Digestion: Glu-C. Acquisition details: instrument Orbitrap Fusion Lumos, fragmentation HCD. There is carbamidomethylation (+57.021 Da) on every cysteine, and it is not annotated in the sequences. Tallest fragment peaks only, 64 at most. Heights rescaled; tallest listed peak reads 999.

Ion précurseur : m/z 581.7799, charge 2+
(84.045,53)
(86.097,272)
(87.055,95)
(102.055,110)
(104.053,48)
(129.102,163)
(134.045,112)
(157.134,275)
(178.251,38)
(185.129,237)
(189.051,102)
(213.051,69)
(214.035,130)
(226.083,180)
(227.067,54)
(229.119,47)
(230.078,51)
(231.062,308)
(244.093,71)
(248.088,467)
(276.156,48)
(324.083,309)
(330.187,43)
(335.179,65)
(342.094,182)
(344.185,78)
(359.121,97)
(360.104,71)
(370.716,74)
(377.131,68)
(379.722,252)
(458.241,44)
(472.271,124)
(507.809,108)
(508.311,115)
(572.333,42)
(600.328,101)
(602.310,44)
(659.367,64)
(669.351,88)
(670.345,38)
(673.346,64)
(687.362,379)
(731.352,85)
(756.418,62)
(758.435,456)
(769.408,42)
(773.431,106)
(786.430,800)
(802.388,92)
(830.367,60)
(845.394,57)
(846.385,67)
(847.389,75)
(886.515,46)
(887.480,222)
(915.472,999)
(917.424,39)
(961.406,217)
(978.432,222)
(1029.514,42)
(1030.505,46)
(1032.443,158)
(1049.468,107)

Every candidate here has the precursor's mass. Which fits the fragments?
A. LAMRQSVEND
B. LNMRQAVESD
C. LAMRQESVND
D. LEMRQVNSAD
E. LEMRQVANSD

The answer is A, LAMRQSVEND.

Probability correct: 0.99
Peak annotations:
y1: 134.045
y2: 248.088
y3: 377.131
y7: 847.389
y8: 978.432
y9: 1049.468
b2: 185.129
b4: 472.271
b5: 600.328
b6: 687.362
b6++: 344.185
b7: 786.430
b8: 915.472
b8++: 458.241
b9: 1029.514
y2-H2O: 230.078
y2-NH3: 231.062
y3-H2O: 359.121
y3-NH3: 360.104
y7-NH3: 830.367
y8-NH3: 961.406
y9-NH3: 1032.443
b6-H2O: 669.351
b6-H2O++: 335.179
b7-NH3: 769.408
a2: 157.134
a5: 572.333
a6: 659.367
a7: 758.435
a8: 887.480
int. EN-H2O: 226.083
int. VE: 229.119
int. EN: 244.093
imm(E-H2O): 84.045
imm(L/I): 86.097
imm(N): 87.055
imm(E): 102.055
imm(M): 104.053